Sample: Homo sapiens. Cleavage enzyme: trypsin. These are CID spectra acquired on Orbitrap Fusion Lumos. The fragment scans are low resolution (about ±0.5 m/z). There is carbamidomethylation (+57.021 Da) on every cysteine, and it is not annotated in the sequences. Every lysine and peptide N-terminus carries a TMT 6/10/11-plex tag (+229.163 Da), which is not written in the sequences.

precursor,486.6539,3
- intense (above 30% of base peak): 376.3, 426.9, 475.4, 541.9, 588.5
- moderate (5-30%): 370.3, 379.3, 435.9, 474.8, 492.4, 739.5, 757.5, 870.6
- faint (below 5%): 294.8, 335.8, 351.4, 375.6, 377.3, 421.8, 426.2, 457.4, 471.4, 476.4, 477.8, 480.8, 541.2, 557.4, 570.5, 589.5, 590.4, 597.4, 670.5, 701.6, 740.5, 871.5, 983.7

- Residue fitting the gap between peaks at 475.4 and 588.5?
  The residue mass of leucine or isoleucine (L/I) is 113.1, which matches the gap of 113.1.

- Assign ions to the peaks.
  376.3 is y1 +K, 475.4 is y2 +V, 588.5 is y3 +L, 294.8 is y3++, 351.4 is y4++ +I, 557.4 is b4, 670.5 is b5 +L, 335.8 is b5++, 757.5 is b6 +S, 379.3 is b6++, 870.6 is b7 +I, 435.9 is b7++, 983.7 is b8 +L, 492.4 is b8++, 541.9 is b9++ +V, 457.4 is y2-H2O, 570.5 is y3-H2O, 739.5 is b6-H2O, 370.3 is b6-H2O++, 426.9 is b7-H2O++, 377.3 is y1 isotope, 476.4 is y2 isotope, 589.5 is y3 isotope, 871.5 is b7 isotope

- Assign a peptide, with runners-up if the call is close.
  GAAQLSILVK (0.99)

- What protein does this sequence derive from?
  Gamma-tubulin complex component 4 (TUBGCP4, Q9UGJ1), residues 608 to 617.

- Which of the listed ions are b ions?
  b4, b5, b6, b7, b8 and b9.